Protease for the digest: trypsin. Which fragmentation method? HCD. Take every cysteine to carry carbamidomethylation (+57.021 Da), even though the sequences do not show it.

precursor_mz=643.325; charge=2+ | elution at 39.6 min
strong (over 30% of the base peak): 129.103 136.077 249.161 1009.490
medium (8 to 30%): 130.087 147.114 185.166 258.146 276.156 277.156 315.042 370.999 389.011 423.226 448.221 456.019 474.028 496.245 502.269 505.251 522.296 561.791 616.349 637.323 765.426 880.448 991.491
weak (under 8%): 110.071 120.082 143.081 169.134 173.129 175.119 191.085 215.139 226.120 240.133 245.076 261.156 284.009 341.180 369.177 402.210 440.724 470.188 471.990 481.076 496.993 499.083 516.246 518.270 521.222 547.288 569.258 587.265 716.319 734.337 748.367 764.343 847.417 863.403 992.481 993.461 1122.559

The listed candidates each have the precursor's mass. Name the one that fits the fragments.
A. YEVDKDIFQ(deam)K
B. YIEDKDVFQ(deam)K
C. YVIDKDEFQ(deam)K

B fits best. b and y ions matched: 6 for A, 15 for B and 6 for C.

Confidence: 0.99
Explained peaks: immonium F 120.08, y1-H2O 129.10, y1-NH3 130.09, immonium Y 136.08, y1 147.11, ED internal 245.08, a2 249.16, y2-H2O 258.15, y2 276.16, b2 277.16, y3 423.23, y7++ 440.72, y8-H2O++ 496.25, y8++ 505.25, b4 521.22, y4 522.30, y9++ 561.79, y5 637.32, b6 764.34, y6 765.43, y7 880.45, y8-H2O 991.49, b8-H2O 992.48, b8-NH3 993.46, y8 1009.49, y9 1122.56